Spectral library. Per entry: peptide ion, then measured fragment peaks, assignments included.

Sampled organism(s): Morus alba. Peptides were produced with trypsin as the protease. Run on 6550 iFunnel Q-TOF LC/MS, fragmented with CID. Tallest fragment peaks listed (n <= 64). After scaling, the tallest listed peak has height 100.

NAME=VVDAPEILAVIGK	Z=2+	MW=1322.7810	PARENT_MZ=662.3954
m/z (Th)	intensity	Annotation
70.065	19	immonium P
72.066	8
72.080	76	immonium V
73.082	8	immonium V M+1
84.042	7
86.094	22	immonium L/I
120.078	13
129.102	7	y1-H2O
147.109	6
171.148	100	a2
172.065	5
199.142	88	b2
200.143	5
204.133	16	y2
227.099	5
244.165	22
245.131	8
245.162	5
270.141	14
284.122	7	internal DAP
286.133	17
314.168	50	b3
317.220	10	y3
340.181	7
357.216	11
385.209	47	b4
407.232	7
416.285	7	y4
424.948	8
426.695	5
435.336	5
435.945	6
446.727	5
470.306	6	y9++
470.807	7
505.814	10	y10++
514.987	7
532.301	5
532.759	6
555.318	6
557.920	8
561.898	5
570.210	8
595.333	6
599.492	6
600.408	8	y6
650.069	5
653.398	6	p-H2O++
656.222	6
656.325	8
696.337	7
702.415	6
706.320	9
714.483	7
809.436	5
820.349	5
869.432	6
934.420	6
939.585	51	y9
941.421	5
1010.615	11	y10
1052.510	5
1080.495	12
1125.648	39	y11
$$$$
Confidence: 99%

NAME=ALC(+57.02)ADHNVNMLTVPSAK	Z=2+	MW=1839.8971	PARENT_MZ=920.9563
m/z (Th)	intensity	Annotation
72.079	3	immonium V
86.093	16	immonium L/I
110.067	13	immonium H
155.091	7
200.138	4	y2-H2O
218.142	4
238.119	12
305.179	9	y3
325.188	10
345.173	11
347.098	3	internal C(+57.02)AD
367.893	13
384.219	16	y4-H2O
402.234	100	y4
402.282	3
407.761	4
516.216	4
531.213	6	b5
571.310	7
578.721	3
593.256	5
602.347	4	y6
612.827	6
626.196	3
629.298	5
655.838	10	y12++
662.305	5	b12-NH3++
674.266	3
678.235	11
694.290	5
711.336	3	b13-H2O++
747.338	11
782.339	12	b7
812.240	10
812.291	6
829.401	5
838.648	4
839.497	5
854.401	6
875.281	3
879.515	3
881.394	15	b8
890.425	3
893.402	3
910.455	4
911.945	8	p-H2O++
912.449	11	p-NH3++
922.607	4
923.553	6
927.077	6
927.868	5
960.505	3	y9
962.457	3
995.419	3	b9
999.837	9
1004.457	4
1127.477	7
1173.615	8	y11
1239.550	12	b11
1323.570	7	b12-NH3
1340.577	3	b12
1421.649	4	b13-H2O
1422.654	5	b13-NH3
1439.663	8	b13
$$$$
Confidence: 99%